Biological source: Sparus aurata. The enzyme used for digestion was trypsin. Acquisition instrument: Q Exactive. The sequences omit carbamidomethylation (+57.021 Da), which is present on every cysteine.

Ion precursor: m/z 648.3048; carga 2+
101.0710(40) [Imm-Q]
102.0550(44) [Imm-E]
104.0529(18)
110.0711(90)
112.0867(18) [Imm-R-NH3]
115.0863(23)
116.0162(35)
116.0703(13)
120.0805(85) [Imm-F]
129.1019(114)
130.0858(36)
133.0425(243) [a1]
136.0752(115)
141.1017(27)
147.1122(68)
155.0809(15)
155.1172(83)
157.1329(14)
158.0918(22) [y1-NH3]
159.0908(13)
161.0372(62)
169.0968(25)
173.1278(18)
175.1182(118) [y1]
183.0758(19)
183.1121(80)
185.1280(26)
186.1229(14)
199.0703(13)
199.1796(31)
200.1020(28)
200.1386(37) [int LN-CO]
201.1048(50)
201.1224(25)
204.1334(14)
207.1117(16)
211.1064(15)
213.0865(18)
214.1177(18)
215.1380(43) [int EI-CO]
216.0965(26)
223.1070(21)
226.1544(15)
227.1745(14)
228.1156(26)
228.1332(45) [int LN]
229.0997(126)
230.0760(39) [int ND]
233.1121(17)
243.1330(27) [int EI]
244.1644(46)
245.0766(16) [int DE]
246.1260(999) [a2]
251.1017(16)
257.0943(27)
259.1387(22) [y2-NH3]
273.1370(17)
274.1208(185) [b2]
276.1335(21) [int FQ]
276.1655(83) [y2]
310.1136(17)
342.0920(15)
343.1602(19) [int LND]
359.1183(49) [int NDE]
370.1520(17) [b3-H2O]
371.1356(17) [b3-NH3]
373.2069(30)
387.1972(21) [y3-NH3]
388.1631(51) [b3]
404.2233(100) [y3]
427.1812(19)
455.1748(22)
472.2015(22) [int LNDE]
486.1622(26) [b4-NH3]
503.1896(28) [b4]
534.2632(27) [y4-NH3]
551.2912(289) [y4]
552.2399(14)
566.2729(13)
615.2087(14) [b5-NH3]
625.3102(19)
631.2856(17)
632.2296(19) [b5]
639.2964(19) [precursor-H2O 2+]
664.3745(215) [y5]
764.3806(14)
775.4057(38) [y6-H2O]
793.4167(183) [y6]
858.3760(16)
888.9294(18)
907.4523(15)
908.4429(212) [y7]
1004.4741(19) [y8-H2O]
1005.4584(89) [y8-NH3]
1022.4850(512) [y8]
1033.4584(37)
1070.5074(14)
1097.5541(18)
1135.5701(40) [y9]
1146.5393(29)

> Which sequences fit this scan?
CLNDEIFQTR (0.99)